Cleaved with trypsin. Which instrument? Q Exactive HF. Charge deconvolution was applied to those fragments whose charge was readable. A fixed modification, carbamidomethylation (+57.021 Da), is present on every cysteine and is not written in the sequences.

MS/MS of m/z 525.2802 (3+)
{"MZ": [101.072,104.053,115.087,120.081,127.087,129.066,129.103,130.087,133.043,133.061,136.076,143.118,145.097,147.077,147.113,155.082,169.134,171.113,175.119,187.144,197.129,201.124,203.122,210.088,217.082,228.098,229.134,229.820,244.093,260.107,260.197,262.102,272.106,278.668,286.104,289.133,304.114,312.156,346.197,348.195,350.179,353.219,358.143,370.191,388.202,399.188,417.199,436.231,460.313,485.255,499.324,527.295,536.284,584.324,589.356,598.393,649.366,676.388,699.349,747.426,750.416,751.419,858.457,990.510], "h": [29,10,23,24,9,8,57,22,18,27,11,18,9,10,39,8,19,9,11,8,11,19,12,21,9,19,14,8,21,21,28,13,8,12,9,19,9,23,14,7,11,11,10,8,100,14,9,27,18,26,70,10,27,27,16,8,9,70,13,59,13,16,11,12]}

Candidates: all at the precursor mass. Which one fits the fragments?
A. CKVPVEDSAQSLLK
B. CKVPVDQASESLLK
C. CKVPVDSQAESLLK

The answer is B. Matched b and y ions: 9 for A, 14 for B and 12 for C.

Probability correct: 99%
Ions assigned: 388.20 -> b3; 676.39 -> y6; 747.43 -> y7; 129.10 -> y1-H2O; 147.11 -> y1; 101.07 -> Imm-Q; 260.20 -> y2; 584.32 -> b5; 536.28 -> y10-H2O^2+; 485.26 -> b4; 312.16 -> internal-PVD; 130.09 -> y1-NH3; 244.09 -> internal-DQ; 169.13 -> internal-VP-CO; 289.13 -> b2; 201.12 -> internal-SL; 460.31 -> y4; 133.04 -> a1; 589.36 -> y5; 699.35 -> b6; 990.51 -> y9; 197.13 -> internal-VP; 858.46 -> y8-NH3; 350.18 -> b6^2+; 286.10 -> internal-SES-H2O; 217.08 -> internal-SE; 304.11 -> internal-SES; 417.20 -> internal-SESL; 272.11 -> b2-NH3; 370.19 -> b3-H2O; 187.14 -> y3^2+